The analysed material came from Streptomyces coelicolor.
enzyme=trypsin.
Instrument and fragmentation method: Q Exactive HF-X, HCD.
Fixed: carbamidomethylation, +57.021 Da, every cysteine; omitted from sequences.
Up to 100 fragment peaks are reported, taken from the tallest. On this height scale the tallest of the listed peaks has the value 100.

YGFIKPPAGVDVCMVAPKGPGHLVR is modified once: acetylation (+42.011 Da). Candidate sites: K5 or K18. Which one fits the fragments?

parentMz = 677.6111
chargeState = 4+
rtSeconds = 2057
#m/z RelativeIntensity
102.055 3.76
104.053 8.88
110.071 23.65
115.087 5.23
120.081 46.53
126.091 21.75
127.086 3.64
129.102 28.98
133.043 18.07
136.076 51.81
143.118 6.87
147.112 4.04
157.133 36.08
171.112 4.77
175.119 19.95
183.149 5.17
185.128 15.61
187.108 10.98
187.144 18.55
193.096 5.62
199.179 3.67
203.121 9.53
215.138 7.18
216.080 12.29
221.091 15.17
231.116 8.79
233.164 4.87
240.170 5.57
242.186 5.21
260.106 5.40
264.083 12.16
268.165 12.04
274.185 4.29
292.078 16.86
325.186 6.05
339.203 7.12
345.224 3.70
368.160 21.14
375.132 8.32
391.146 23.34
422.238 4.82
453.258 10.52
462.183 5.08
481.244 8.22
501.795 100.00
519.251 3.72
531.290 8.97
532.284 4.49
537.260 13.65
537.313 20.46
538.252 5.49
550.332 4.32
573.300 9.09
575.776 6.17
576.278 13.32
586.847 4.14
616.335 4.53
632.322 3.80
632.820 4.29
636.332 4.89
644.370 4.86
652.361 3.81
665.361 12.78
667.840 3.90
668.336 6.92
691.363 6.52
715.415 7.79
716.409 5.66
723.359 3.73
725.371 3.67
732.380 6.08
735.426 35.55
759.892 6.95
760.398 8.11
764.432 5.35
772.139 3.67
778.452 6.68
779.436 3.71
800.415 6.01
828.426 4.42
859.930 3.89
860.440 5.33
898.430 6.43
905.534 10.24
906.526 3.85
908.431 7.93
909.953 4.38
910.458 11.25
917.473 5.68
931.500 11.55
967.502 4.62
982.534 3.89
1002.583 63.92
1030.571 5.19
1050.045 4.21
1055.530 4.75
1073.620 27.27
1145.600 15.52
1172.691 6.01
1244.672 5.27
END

It is K18, and not K5, that fits y_9 2+ at 501.795, y_9 at 1002.583 and y_10 at 1073.620. The site turns out to be K18: YGFIKPPAGVDVCMVAPK(ac)GPGHLVR.

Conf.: confident
Labelled peaks: y_1 = 175.119 | y_2 = 274.185 | y_7 = 735.426 | y_8 = 905.534 | y_9 = 1002.583 | y_9 2+ = 501.795 | y_10 = 1073.620 | y_10 2+ = 537.313 | y_11 = 1172.691 | y_11 2+ = 586.847 | y_12 2+ = 652.361 | y_13 2+ = 732.380 | y_17 2+ = 917.473 | y_20 2+ = 1050.045 | b_2 = 221.091 | b_3 = 368.160 | b_4 = 481.244 | b_9 = 931.500 | b_10 = 1030.571 | b_11 = 1145.600 | b_11 2+ = 573.300 | b_12 = 1244.672 | b_20-NH3 2+ = 1055.530 | a_2 = 193.096 | int VA = 171.112 | int MV-CO = 203.121 | int MV = 231.116 | int PK(ac)-CO = 240.170 | int IK = 242.186 | int VC = 260.106 | int CM-CO = 264.083 | int PK(ac) = 268.165 | int CM = 292.078 | int PK(ac)G = 325.186 | int APK(ac) = 339.203 | int DVC = 375.132 | int VCM = 391.146 | int PK(ac)GP = 422.238 | int CMVA = 462.183 | imm. M = 104.053 | imm. H = 110.071 | imm. F = 120.081 | imm. K(ac)-NH3 = 126.091 | imm. C(cam) = 133.043 | imm. Y = 136.076 | imm. K(ac) = 143.118